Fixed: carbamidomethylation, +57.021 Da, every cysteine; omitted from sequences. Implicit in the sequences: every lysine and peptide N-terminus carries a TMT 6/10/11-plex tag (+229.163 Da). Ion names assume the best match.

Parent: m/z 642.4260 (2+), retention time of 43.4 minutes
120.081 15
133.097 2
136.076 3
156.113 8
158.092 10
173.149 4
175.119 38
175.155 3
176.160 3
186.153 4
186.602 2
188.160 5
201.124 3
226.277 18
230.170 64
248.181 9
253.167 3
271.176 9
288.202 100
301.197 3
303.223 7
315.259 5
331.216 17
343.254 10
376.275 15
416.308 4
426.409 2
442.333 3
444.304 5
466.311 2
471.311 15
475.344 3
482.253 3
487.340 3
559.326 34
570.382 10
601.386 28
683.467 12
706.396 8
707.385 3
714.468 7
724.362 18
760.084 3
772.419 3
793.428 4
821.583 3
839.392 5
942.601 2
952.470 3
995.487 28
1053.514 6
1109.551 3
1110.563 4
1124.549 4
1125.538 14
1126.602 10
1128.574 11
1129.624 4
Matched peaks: 376.275 [y1], 601.386 [y3], 714.468 [y4], 343.254 [b1], 471.311 [b2], 570.382 [b3], 683.467 [b4], 315.259 [a1], 230.170 [tag ion]
Sequence: LQVLPQK - highly likely
PTMs: only the fixed ones | Chemical formula: C54[13C]8H108N12[15N]2O14 | Matched intensity: 26% | Bond coverage: 5 of 6 | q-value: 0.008 | Source protein: A-kinase anchor protein 9 (AKAP9, Q99996) | Location: 3526-3532 | Organism: Homo sapiens | Precursor neutral mass: 1282.837 Da

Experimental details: This one is from Homo sapiens. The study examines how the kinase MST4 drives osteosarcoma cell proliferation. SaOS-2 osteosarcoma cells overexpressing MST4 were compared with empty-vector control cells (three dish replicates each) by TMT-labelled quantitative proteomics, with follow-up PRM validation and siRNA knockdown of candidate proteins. Conditions of this sample: strain: SaOS-2; material: osteosarcoma cells; tmt mix: MST4 overexpression and empty vector control, three replicates each. The proteins had been digested by trypsin. Instrument = Orbitrap Fusion; fragmentation = HCD.